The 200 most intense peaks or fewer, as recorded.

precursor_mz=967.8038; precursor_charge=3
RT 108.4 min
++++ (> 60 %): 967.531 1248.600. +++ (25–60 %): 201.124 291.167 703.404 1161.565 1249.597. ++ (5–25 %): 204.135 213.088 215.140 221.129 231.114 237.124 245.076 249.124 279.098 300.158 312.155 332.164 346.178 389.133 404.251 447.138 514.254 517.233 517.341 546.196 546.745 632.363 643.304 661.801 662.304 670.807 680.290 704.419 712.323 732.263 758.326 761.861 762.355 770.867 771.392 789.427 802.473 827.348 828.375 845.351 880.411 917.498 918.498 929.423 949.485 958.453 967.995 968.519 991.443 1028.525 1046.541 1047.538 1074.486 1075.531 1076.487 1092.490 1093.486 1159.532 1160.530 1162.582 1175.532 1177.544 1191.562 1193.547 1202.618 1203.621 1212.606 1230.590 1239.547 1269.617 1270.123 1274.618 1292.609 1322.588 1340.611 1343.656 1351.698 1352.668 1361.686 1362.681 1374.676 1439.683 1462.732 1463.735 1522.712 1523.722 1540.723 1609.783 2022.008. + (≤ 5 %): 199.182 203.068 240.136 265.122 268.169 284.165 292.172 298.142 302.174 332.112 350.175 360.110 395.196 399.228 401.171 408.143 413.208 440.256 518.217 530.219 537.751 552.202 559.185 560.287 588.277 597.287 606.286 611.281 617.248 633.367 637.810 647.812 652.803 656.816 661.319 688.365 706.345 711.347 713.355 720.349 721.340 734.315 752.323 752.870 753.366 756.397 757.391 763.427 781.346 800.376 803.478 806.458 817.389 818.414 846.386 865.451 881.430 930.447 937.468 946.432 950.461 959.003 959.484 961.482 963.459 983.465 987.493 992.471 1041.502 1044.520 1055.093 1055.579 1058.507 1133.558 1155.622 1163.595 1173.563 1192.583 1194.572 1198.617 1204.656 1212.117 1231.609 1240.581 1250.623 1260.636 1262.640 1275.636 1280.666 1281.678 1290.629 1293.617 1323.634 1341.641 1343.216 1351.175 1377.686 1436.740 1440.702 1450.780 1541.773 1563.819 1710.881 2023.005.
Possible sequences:
#1 VTYN(deam)GSEKPDVTFTISDEDVADLISGK, probability 95%
Mods: deamidation on N4
Chemical formula: C126H197N29O49
Monoisotopic mass: 2900.3815 Da
From protein: Sterol carrier protein 2 (SCPx, Q2QAJ8)
Neutral mass: 2900.390 Da
Peak labels: 201.124 b2, 203.068 internal-SD, 204.135 y2, 213.088 internal-PD, 215.140 internal-TI, 221.129 internal-TF-CO, 231.114 internal-TF-H2O, 237.124 internal-TY-CO, 245.076 internal-DE, 249.124 internal-TF, 265.122 internal-TY, 279.098 internal-YN(deam), 291.167 y3, 292.172 y3 iso1, 300.158 internal-ADL, 302.174 internal-TIS, 312.155 internal-PDV, 332.112 internal-SDE, 332.164 internal-TFT-H2O, 346.178 b3-H2O, 350.175 internal-TFT, 389.133 internal-N(deam)GSE, 399.228 internal-VADL, 401.171 internal-DVAD, 404.251 y4, 413.208 internal-PDVT, 440.256 internal-KPDV, 447.138 internal-SDED, 517.341 y5, 537.751 b10-H2O^2+, 546.745 b10^2+, 632.363 y6, 633.367 y6 iso1, 637.810 b12-H2O^2+, 661.319 internal-PDVTFT, 703.404 y7, 711.347 b13-H2O^2+, 720.349 b13^2+, 752.323 b7, 761.861 b14-H2O^2+, 770.867 b14^2+, 802.473 y8, 803.478 y8 iso1, 818.414 b15-H2O^2+, 880.411 b8, 917.498 y9, 918.498 y9 iso1, 1028.525 y10-H2O, 1046.541 y10, 1047.538 y10 iso1, 1074.486 b10-H2O, 1092.490 b10, 1093.486 b10 iso1, 1161.565 y11, 1173.563 b11-H2O, 1191.562 b11, 1212.117 y23^2+, 1230.590 y12-H2O, 1240.581 b23-H2O^2+, 1248.600 y12, 1249.597 y12 iso1, 1269.617 y24^2+, 1270.123 y24^2+ iso1, 1292.609 b12, 1293.617 b12 iso1, 1343.656 y13-H2O, 1361.686 y13, 1362.681 y13 iso1, 1439.683 b13, 1462.732 y14, 1463.735 y14 iso1, 1522.712 b14-H2O, 1523.722 b14-H2O iso1, 1540.723 b14, 1609.783 y15, 2022.008 y19, 2023.005 y19 iso1

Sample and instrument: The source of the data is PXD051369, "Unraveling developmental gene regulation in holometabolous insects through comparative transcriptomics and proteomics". The sample was obtained from Bombyx mori. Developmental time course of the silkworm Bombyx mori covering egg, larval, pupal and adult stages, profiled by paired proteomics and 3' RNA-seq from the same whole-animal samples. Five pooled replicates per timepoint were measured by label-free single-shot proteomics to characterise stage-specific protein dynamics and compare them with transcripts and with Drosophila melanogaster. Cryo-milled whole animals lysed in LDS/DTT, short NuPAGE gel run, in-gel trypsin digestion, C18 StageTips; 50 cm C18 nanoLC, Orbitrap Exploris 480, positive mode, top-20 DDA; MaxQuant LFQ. Conditions of this sample: material: whole animal; time: pupa, day 3 post-pupation; stage: pupa. Digested with trypsin. Mass spectrometer Orbitrap Exploris 480, fragmentation HCD.